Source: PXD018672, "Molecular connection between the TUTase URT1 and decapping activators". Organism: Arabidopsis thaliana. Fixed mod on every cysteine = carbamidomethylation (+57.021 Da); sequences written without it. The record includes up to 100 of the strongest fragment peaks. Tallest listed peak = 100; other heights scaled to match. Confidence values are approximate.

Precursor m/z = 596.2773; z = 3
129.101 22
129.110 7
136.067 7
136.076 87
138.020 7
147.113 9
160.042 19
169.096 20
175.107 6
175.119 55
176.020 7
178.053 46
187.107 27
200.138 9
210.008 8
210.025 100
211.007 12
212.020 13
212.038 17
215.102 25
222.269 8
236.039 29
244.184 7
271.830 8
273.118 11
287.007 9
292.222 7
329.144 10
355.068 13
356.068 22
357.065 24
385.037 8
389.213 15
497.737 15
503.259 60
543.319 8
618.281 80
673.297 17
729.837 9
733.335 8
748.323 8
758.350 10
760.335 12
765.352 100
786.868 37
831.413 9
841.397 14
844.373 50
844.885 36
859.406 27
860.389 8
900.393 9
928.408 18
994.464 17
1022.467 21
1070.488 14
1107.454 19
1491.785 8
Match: VDNIRCTYFDNVDR
Estimated probability: 99%
Chemical formula: C75H115N23O26S | Mass error: -0.2 ppm | From protein: UTP:RNA uridylyltransferase 1 (URT1, O64642) | Residues: 631-644 | Protein's organism: Arabidopsis thaliana | Measured neutral mass: 1785.810 Da | Order not fixed by the main ion series: R5-C6, V12-D13
Fragment matches:
129.110	Imm-R
136.076	Imm-Y
175.119	y1
187.107	a2
215.102	b2
273.118	y2-NH3
329.144	b3
389.213	y3
503.259	y4
618.281	y5
673.297	y10++
729.837	y11++
748.323	y6-NH3
758.350	b6
765.352	y6
786.868	y12++
831.413	a7
841.397	b7-H2O
844.373	y13++
844.885	y13++ isotope
859.406	b7
928.408	y7
994.464	a8
1022.467	b8